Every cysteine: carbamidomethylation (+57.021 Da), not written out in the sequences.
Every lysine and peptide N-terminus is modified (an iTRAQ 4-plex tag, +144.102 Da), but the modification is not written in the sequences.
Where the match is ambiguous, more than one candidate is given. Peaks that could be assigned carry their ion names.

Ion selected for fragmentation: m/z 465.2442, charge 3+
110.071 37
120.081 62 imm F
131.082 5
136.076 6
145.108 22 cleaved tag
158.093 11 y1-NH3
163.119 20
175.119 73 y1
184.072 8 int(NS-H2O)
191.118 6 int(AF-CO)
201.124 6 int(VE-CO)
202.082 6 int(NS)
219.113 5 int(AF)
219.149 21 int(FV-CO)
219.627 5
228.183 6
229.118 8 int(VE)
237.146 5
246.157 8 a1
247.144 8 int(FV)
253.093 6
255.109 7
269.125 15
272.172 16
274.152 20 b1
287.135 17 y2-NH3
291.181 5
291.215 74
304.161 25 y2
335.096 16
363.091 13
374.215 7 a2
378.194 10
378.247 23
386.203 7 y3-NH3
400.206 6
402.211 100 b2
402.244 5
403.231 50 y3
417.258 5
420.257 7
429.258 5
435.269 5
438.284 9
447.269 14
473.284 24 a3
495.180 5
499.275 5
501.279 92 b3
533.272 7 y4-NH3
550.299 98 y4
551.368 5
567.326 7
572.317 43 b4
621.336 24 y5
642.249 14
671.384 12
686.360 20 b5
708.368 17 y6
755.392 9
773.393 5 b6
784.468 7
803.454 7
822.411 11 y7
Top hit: EQVANSAFVER, probability 0.99
Modifications: only the fixed ones
Molecular formula: C57[13C]3H96N17[15N]O20
Theoretical neutral mass: 1392.7119 Da
Precursor error: -0.8 ppm
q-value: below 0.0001
Protein: Heat shock protein HSP 90-beta (Hsp90ab1, P11499)
Protein positions: 492-502
Organism: Mus musculus
Precursor neutral mass: 1392.711 Da

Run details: This sample is of Mus musculus origin. Sample conditions: material: sperm; itraq mix: Cmtm4 knockout and wild type. Proteins were subjected to digestion with trypsin. What were the spectra measured on? Q Exactive.